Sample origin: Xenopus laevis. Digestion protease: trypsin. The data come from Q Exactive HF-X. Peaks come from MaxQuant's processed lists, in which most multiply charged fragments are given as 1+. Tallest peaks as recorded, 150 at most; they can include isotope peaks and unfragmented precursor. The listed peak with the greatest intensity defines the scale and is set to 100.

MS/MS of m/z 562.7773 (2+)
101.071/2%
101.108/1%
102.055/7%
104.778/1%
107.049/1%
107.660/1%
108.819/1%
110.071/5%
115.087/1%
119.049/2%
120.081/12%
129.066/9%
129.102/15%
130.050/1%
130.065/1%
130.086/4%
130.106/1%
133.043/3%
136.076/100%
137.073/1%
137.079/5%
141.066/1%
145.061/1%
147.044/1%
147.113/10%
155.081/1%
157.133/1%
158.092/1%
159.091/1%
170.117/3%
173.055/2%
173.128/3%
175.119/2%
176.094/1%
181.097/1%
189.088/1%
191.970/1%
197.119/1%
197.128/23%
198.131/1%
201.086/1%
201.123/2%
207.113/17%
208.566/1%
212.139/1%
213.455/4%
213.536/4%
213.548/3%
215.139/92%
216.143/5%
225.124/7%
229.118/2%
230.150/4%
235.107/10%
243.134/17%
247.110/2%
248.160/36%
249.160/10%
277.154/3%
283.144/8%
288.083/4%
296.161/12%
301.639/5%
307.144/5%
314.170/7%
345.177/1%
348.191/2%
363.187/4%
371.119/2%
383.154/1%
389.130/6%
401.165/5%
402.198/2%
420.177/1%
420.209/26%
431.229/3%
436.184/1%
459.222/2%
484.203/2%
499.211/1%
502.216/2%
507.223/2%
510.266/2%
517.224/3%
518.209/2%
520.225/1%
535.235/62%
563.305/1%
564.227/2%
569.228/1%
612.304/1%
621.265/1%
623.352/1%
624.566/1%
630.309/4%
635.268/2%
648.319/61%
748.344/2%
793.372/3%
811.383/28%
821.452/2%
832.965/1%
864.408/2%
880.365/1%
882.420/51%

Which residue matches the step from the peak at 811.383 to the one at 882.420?
The step is 71.037; alanine (A) has residue mass 71.037 and matches it.

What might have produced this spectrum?
EIAYIN(deam)GDTK
Confidence in the match: 0.99

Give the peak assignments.
y1 147.113
y2 248.160
y3 363.187
y4 420.209
y5 535.235
y6 648.319
y7 811.383
y8 882.420
b2 243.134
b3 314.170
y1-H2O 129.102
y1-NH3 130.086
y2-H2O 230.150
y3-H2O 345.177
y4-H2O 402.198
y5-H2O 517.224
y5-NH3 518.209
y6-H2O 630.309
y7-H2O 793.372
y8-H2O 864.408
b2-H2O 225.124
b3-H2O 296.161
b4-H2O 459.222
a1 102.055
a2 215.139
int(N(deam)G-CO) 145.061
int(N(deam)G) 173.055
int(IN(deam)-CO) 201.123
int(AY-CO) 207.113
int(IN(deam)) 229.118
int(AY) 235.107
int(YI-CO) 249.160
int(YI) 277.154
int(N(deam)GD) 288.083
int(IAY) 348.191
int(N(deam)GDT) 389.130
int(IN(deam)GD) 401.165
Imm-K 101.108
Imm-Y 136.076
Imm-Y isotope 137.079
a2 isotope 216.143

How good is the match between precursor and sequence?
Using the theoretical m/z of 562.7771, one obtains an error of +0.3 ppm.

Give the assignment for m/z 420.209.
The signal at m/z 420.209 is annotated y4: the last 4 residues (GDTK), charge 1+.

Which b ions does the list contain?
b2 and b3.